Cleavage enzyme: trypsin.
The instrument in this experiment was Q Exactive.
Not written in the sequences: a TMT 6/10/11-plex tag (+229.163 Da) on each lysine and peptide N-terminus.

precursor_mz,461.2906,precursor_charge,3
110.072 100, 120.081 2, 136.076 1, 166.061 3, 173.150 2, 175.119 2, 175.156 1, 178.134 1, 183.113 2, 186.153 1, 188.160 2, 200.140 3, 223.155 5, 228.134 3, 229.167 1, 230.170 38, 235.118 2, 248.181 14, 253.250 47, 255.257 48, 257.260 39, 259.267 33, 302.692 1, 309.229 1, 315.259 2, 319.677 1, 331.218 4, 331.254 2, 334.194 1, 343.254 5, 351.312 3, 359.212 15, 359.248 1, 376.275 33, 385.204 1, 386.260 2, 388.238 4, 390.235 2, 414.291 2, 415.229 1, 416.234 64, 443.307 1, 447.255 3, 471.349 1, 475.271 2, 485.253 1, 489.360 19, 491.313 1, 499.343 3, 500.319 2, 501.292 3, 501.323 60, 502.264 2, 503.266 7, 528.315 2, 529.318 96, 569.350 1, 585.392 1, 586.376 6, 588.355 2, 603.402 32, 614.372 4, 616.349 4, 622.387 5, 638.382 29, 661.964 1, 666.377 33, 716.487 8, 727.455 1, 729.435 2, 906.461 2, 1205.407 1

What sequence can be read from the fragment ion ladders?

Charge 3+ and m/z 461.2906 put the neutral mass of the precursor at 1380.850 Da.

y fragments, read from the C-terminus, starting with one water and one proton (19.018):
y1 376.275: +357.257 = K(+229.16)
y2 489.360: +113.085 = L/I
y3 603.402: +114.042 = N
y4 716.487: +113.085 = L/I
Whole peptide (MH+) minus the last y ion: 665.37 = a stretch that the mass alone does not identify

b ladder, read from the N-terminal end, beginning with a proton (1.007):
b1 359.212: +358.205 = E with the terminal +229.16
b2 416.234: +57.022 = G
b3 529.318: +113.084 = L/I
b4 666.377: +137.059 = H

It matches EGIHINLK, which is 1380.849 Da by calculation. These steps cannot tell L from I.

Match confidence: 99%
Marked peaks: {"376.275": "y1", "489.360": "y2", "603.402": "y3", "716.487": "y4", "359.212": "b1", "416.234": "b2", "529.318": "b3", "666.377": "b4", "390.235": "b5^2", "447.255": "b6^2", "359.248": "y1-NH3", "471.349": "y2-H2O", "585.392": "y3-H2O", "586.376": "y3-NH3", "331.218": "a1", "388.238": "a2", "501.323": "a3", "638.382": "a4", "200.140": "int(IN-CO)", "228.134": "int(IN)", "110.072": "imm H", "230.170": "intact tag"}